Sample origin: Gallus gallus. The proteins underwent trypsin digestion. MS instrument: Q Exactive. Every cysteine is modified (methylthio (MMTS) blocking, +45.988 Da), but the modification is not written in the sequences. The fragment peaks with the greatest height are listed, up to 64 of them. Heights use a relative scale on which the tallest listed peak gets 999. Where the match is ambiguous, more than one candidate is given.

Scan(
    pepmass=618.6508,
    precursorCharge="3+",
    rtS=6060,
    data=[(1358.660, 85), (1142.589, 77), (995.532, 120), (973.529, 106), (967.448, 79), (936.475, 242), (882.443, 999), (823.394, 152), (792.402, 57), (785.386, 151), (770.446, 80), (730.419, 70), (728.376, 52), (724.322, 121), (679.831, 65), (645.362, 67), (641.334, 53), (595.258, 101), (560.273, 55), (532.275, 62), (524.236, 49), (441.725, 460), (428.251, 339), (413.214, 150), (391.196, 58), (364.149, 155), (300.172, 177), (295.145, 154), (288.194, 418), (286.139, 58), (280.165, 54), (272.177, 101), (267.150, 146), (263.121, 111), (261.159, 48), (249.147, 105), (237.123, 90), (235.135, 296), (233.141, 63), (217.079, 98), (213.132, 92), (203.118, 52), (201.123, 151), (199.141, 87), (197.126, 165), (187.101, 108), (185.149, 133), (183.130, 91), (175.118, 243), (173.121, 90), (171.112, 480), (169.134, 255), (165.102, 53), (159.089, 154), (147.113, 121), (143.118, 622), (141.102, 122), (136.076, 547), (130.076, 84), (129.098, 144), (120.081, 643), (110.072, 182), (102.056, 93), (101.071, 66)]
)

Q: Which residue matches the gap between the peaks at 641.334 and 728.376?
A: The gap amounts to 87.042; the matching residue is serine (S) at residue mass 87.032.

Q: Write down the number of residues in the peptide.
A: Residue count: 17.

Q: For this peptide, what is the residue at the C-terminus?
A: Arginine, symbol R.

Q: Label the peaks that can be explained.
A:
y1 +R 175.118
y5 641.334
y6 +S 728.376
y7 +G 785.386
y8 +P 882.443
y8^2 441.725
y9 +L 995.532
y10 +F 1142.589
y12 +TD 1358.660
y12^2 679.831
b2 +AV 171.112
a2 143.118
internal TDF 364.149
internal PVTDF 560.273
immonium E 102.056
immonium H 110.072
immonium F 120.081

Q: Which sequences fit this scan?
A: AVEPVTDFLPGSTHDIR
Confidence: 0.99
Other contenders: none

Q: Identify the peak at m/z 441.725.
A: m/z 441.725 is due to y8^2, that is, the last 8 residues (PGSTHDIR), charge 2+.

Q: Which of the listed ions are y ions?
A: y1, y5, y6, y7, y8, y9, y10 and y12.

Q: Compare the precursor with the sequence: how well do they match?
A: We calculate m/z 618.6513, so the error is -0.7 ppm.